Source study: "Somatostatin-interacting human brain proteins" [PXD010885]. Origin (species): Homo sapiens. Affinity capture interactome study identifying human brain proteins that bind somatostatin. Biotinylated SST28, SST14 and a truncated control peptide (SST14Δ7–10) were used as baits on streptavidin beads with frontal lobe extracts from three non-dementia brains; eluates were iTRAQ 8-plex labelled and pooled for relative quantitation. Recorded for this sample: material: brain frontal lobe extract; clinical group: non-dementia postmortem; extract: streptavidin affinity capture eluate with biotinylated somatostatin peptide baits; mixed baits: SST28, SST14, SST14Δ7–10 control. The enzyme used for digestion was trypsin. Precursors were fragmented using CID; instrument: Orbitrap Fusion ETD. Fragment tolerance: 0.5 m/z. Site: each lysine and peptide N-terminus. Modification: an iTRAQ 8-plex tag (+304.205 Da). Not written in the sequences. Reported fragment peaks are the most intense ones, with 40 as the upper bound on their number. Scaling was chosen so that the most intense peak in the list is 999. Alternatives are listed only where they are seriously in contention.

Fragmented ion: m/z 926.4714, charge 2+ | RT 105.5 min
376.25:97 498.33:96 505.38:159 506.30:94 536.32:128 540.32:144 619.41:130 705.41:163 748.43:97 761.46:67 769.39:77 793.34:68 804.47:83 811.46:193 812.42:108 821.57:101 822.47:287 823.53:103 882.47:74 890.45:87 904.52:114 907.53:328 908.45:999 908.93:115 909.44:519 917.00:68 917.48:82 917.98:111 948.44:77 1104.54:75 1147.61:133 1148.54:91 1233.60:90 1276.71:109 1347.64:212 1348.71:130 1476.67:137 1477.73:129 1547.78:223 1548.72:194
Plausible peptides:
* AEAEAQAEELSFPR - 99%
Formula: C73[13C]7H126N21[15N]O28; Calculated mass: 1850.9317 Da; Precursor error: -1.9 ppm; Share of listed intensity explained: 34%; Backbone bonds with an ion: 8 of 13; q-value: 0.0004; From protein: Pyruvate carboxylase, mitochondrial (PC, P11498); Protein's organism: Homo sapiens; Measured neutral mass: 1850.928 Da; Residues the ladder does not order: A5-Q6, A7-E8, S11-R14
Explained peaks: 376.25 b1 | 505.38 b2 | 506.30 y4 | 619.41 y5 | 705.41 b4 | 748.43 y6 | 904.52 b6 | 917.48 p-18^2+ | 948.44 y8 | 1104.54 b8 | 1147.61 y10 | 1148.54 y10 13C | 1233.60 b9 | 1276.71 y11 | 1347.64 y12 | 1348.71 y12 13C | 1476.67 y13 | 1477.73 y13 13C